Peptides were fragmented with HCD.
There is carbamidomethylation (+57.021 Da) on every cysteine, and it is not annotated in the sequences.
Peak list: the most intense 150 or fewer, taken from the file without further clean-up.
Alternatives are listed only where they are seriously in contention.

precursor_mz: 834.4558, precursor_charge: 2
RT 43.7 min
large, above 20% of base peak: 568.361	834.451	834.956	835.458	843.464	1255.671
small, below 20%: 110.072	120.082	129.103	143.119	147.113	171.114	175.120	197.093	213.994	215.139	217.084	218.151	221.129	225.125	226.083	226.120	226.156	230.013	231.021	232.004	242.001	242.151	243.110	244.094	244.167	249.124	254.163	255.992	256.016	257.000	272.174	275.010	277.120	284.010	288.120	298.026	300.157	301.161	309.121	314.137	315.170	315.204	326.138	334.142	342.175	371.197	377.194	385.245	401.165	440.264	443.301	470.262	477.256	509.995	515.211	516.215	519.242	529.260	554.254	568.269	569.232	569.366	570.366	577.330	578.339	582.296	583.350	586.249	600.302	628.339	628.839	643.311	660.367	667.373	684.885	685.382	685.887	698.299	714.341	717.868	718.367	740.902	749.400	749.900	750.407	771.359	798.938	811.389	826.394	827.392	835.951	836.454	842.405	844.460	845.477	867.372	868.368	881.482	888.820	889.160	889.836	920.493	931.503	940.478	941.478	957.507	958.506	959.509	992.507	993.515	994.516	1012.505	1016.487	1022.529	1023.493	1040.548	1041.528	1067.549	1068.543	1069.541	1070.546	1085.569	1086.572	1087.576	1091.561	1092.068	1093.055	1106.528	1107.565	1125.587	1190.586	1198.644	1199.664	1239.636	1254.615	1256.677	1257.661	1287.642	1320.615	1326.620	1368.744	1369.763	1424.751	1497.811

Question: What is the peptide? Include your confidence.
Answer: AVELGIQNPSTDKAPK (almost certain, 99%)

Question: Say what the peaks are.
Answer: 834.451 -> p^2 | 834.956 -> p^2 iso1 | 843.464 -> y8 | 1255.671 -> y12 | 244.167 -> y2 | 129.103 -> y1-H2O | 300.157 -> b3 | 171.114 -> b2 | 957.507 -> y9 | 1085.569 -> y10 | 1256.677 -> y12 iso1 | 844.460 -> y8 iso1 | 470.262 -> b5 | 143.119 -> a2 | 1068.543 -> y10-NH3 | 958.506 -> y9 iso1 | 684.885 -> y13^2 | 315.204 -> y3 | 1086.572 -> y10 iso1 | 749.900 -> y14^2 iso1 | 443.301 -> y4 | 600.302 -> internal PSTDKA | 749.400 -> y14^2 | 685.382 -> y13^2 iso1 | 1069.541 -> y10-NH3 iso1 | 940.478 -> y9-NH3 | 147.113 -> y1 | 750.407 -> y14^2 iso2 | 226.156 -> y2-H2O | 628.339 -> y12^2 | 1198.644 -> y11 | 1368.744 -> y13 | 301.161 -> b3 iso1 | 1067.549 -> y10-H2O | 1497.811 -> y14 | 798.938 -> y15^2 | 628.839 -> y12^2 iso1 | 685.887 -> y13^2 iso2 | 992.507 -> b10-NH3 | 959.509 -> y9 iso2 | 583.350 -> b6 | 1424.751 -> b14 | 1087.576 -> y10 iso2 | 1070.546 -> y10-NH3 iso2 | 941.478 -> y9-NH3 iso1 | 315.170 -> internal DKA

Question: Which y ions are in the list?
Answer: y1, y2, y3, y4, y8, y9, y10, y11, y12, y13, y14 and y15.

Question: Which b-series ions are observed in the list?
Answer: b2, b3, b5, b6 and b14.

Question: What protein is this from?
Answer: Myosin light chain kinase 2, skeletal/cardiac muscle (MYLK2, Q9H1R3), residues 7 to 22.

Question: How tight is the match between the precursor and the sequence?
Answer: The computed m/z is 834.4518; the error is therefore +4.8 ppm.